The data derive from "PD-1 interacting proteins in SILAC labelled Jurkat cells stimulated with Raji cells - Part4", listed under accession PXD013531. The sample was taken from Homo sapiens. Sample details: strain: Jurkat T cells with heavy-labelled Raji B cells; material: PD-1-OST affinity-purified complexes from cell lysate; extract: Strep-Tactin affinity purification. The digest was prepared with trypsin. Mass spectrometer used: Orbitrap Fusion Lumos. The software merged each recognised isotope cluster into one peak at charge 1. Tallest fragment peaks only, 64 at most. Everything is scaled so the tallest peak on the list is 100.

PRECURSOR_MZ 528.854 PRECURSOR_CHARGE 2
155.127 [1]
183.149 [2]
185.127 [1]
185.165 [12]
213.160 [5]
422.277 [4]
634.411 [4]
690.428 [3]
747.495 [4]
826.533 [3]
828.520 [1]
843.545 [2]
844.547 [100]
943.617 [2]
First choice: LVPLK(+8)ETIK(+8) 99%
Formula: C37[13C]12H89N7[15N]4O13 | Monoisotopic mass: 1055.6925 Da | Bond coverage: 5 of 8 | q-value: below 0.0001 | Organism: Homo sapiens | Neutral mass: 1055.693 Da | Stretches of unproven order: K5-I8
Assigned peaks:
m/z 844.547: y7
m/z 185.165: a2
m/z 213.160: b2
m/z 634.411: y5
m/z 747.495: y6
m/z 826.533: y7-H2O
m/z 690.428: internal-PLK(+8)ETI
m/z 943.617: y8
m/z 155.127: y1